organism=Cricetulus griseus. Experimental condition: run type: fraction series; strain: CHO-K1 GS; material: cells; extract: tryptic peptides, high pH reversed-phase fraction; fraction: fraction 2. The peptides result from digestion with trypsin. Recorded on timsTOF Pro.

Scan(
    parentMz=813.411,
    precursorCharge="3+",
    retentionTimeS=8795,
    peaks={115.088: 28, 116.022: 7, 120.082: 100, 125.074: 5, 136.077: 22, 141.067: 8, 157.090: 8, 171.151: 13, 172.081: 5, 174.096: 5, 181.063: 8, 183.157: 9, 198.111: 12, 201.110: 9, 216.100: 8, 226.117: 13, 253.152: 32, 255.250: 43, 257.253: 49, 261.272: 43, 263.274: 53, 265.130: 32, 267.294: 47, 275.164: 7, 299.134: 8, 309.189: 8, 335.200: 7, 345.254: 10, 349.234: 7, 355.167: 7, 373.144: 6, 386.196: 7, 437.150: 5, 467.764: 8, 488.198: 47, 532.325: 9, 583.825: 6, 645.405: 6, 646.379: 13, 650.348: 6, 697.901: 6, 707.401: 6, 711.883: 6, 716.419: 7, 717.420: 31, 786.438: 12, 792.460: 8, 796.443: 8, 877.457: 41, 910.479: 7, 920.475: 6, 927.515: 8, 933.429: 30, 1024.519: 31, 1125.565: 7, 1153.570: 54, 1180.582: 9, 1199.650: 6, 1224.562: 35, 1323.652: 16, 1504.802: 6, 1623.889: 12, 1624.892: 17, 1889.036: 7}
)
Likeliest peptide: [TMTpro]-INNAC[Carbamidomethyl]FEAVVVTNTIPQED
Confidence: 0.90
Modified residues: a TMTpro tag on the N-terminus and carbamidomethylation on C5
Formula: C99[13C]7H169N25[15N]2O36S
Calculated monoisotopic mass: 2437.2120 Da
Intensity explained: 32%
Backbone bonds with an ion: 7 of 18
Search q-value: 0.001
Interpreted peaks: 120.082 [Imm-F] | 437.150 [C[Carbamidomethyl]FE internal] | 488.198 [y4] | 646.379 [b3] | 717.420 [b4] | 877.457 [b5] | 1024.519 [b6] | 1125.565 [a7] | 1153.570 [b7] | 1323.652 [b9] | 1504.802 [b11-17]